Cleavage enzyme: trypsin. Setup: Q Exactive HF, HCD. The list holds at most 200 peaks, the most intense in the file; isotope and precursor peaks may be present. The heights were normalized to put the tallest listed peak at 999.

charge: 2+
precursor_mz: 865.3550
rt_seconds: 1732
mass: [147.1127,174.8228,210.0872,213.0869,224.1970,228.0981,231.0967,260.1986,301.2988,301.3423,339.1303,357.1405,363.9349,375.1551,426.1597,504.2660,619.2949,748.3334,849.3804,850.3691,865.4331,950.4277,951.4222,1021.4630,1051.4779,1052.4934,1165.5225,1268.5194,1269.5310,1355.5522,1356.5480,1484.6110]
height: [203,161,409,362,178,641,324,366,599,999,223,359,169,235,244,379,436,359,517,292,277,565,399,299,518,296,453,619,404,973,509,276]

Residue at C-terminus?
K, that is, lysine.

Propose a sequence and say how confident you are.
GSTESCNTTTEDEDLK 0.99

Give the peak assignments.
147.11 -> y1, 213.09 -> int TE-H2O, 228.10 -> b3-H2O, 231.10 -> int TE, 260.20 -> y2, 357.14 -> b4-H2O, 375.16 -> b4, 504.27 -> y4, 619.29 -> y5, 748.33 -> y6, 849.38 -> y7, 950.43 -> y8, 1051.48 -> y9, 1165.52 -> y10, 1268.52 -> y11, 1269.53 -> y11 isotope, 1355.55 -> y12, 1356.55 -> y12 isotope, 1484.61 -> y13

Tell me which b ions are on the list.
b4.